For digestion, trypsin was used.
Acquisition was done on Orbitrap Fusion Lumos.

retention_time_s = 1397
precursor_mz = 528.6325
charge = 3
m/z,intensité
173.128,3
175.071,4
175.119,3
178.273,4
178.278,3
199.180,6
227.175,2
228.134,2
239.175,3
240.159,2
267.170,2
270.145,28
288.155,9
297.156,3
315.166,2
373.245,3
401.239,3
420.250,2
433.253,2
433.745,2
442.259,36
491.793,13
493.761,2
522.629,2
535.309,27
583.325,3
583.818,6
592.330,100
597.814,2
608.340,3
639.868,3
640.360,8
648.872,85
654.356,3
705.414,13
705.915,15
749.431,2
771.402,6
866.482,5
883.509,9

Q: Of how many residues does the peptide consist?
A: The peptide has 15 residues.

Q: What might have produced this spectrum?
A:
  SSIINSVPSSPALRR	99%

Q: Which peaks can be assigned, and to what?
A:
592.330	y11++
648.872	y12++
442.259	y8++
270.145	b3-H2O
535.309	y10++
705.915	y13++ isotope
705.414	y13++
491.793	y9++
883.509	y8
288.155	b3
640.360	y12-NH3++
583.818	y11-NH3++
199.180	internal II-CO
866.482	y8-NH3
175.071	b2
583.325	y11-H2O++
175.119	y1
401.239	b4
639.868	y12-H2O++
373.245	a4
297.156	internal INS-H2O
522.629	precursor-H2O+++
227.175	internal II
433.745	y8-NH3++
433.253	y8-H2O++
315.166	internal INS
228.134	internal IN

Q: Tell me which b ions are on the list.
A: b2, b3 and b4.

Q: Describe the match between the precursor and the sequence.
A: The m/z should be 528.6336 in theory, so the error is -2.2 ppm.

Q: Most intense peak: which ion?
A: m/z 592.330 is labelled y11++, which refers to the last 11 residues (NSVPSSPALRR), charge 2+.

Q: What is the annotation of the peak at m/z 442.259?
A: It is y8++ at m/z 442.259: the last 8 residues (PSSPALRR), charge 2+.